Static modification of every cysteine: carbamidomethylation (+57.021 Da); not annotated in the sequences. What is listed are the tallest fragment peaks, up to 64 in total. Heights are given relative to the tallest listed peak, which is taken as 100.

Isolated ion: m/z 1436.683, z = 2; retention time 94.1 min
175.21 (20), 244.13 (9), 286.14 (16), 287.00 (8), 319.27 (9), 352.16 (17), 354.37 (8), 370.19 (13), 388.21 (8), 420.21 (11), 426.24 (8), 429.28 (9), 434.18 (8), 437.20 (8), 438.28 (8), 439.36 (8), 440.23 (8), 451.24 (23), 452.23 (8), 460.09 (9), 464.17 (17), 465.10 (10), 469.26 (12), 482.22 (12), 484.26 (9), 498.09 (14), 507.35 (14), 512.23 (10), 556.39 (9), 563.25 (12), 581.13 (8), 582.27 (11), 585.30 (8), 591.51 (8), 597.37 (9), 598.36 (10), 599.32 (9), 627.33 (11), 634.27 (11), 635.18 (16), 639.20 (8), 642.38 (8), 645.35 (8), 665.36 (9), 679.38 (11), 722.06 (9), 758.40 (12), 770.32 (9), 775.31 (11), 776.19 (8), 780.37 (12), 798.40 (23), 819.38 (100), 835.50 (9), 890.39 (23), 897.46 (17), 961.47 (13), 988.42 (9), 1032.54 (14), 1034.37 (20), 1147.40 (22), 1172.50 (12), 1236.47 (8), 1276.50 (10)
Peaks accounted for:
175.21 y1 +R
319.27 y3 +GS
420.21 y4 +T
507.35 y5 +S
635.18 y7 +GA
819.38 y9 +PS
890.39 y10 +A
961.47 y11 +A
1032.54 y12 +A
1236.47 y14 +GM[Oxidation]
370.19 b4
469.26 b5 +V
598.36 b6 +E
798.40 b8 +AE
897.46 b9 +V
1034.37 b10 +H
1276.50 b12 +LE
244.13 y2-H2O
352.16 b4-H2O
451.24 b5-H2O
581.13 b6-NH3
780.37 b8-H2O
770.32 a8 or y17++
ID: GNPTVEAEVHLEGGFVGM[Oxidation]AAAPSGASTGSR
Match confidence: 0.99
Alternatives: -
Calculated monoisotopic mass: 2871.3457 Da
Matched intensity: 50%
Cleavages seen: 17 of 29
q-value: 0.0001
Measured neutral mass: 2871.351 Da

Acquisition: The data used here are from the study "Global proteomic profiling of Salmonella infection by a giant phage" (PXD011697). The sample derives from Salmonella phage SPN3US. Recorded for this sample: material: cells; medium: M9CA medium with glucose. Proteolysis was carried out with trypsin. Acquisition instrument: Orbitrap Fusion Lumos. The fragment scans are low resolution (about ±0.5 m/z).